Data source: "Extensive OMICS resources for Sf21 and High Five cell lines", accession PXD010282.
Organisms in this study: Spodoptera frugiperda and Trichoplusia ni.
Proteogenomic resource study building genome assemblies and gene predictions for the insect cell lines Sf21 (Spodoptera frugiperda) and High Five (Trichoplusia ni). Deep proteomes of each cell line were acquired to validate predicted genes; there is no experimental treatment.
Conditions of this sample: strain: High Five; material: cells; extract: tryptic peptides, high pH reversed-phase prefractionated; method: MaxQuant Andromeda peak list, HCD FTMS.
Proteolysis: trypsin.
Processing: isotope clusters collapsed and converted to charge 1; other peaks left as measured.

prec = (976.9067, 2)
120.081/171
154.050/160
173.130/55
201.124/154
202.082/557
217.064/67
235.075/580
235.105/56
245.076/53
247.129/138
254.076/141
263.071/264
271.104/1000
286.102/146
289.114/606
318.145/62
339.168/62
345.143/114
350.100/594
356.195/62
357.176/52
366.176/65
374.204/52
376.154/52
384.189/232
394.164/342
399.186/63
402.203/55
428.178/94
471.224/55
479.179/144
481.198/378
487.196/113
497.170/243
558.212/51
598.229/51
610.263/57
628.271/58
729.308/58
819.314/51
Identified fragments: 247.129 is y(2) | 394.164 is y(3) | 481.198 is y(4) | 628.271 is y(5) | 729.308 is y(6) | 202.082 is b(2) | 289.114 is b(3) | 402.203 is b(4) | 376.154 is y(3)-H2O | 271.104 is b(3)-H2O | 384.189 is b(4)-H2O | 471.224 is b(5)-H2O | 374.204 is a(4) | 173.130 is internal-SI-CO | 201.124 is internal-SI | 217.064 is internal-SM(+15.99)-H2O | 235.075 is internal-SM(+15.99) | 245.076 is internal-DE | 263.071 is internal-M(+15.99)D | 345.143 is internal-ESQ | 350.100 is internal-SM(+15.99)D | 479.179 is internal-SFDE | 497.170 is internal-FSM(+15.99)D | 120.081 is immonium F
Peptide: SNSISFDESQETFSM(+15.99)DL
Confidence in the match: secure
Mods: oxidation on M15; Matched intensity: 82%; Bonds covered: 8 of 16; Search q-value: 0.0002